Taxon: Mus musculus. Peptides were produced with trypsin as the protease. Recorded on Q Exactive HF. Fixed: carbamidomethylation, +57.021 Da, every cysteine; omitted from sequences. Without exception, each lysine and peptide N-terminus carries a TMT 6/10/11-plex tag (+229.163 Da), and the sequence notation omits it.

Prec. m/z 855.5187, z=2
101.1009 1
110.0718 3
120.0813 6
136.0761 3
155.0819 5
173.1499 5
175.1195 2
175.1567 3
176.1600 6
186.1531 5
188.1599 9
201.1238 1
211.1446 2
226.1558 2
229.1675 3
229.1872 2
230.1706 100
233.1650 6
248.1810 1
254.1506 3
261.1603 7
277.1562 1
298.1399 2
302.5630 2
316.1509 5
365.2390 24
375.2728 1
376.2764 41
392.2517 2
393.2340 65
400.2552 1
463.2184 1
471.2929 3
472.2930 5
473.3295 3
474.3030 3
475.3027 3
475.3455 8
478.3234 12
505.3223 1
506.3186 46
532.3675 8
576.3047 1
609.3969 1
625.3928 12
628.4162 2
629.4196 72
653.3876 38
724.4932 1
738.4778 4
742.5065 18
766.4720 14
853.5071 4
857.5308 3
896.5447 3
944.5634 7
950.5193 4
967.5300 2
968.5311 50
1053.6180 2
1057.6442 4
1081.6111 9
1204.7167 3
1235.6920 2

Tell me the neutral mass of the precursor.
1709.023 Da, found by subtracting 1.00728 from the m/z and multiplying the difference by 2.

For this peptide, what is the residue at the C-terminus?
Lysine, i.e. K.

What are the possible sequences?
YLFLSDLPGVK, 99%

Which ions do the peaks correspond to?
imm. F (120.0813) | imm. Y (136.0761) | internal PG (155.0819) | internal LS (201.1238) | internal LP (211.1446) | cleaved tag (230.1706) | internal LF-CO (233.1650) | internal PGV (254.1506) | internal LF (261.1603) | internal LSD-H2O (298.1399) | internal LSD (316.1509) | a1 (365.2390) | y1 (376.2764) | b1 (393.2340) | internal FLSD (463.2184) | y2 (475.3455) | a2 (478.3234) | b2 (506.3186) | y3 (532.3675) | a3 (625.3928) | y4 (629.4196) | b3 (653.3876) | a4 (738.4778) | y5 (742.5065) | b4 (766.4720) | b5 (853.5071) | y6 (857.5308) | y7 (944.5634) | b6-H2O (950.5193) | b6 (968.5311) | a7 (1053.6180) | y8 (1057.6442) | b7 (1081.6111) | y9 (1204.7167) | b9 (1235.6920)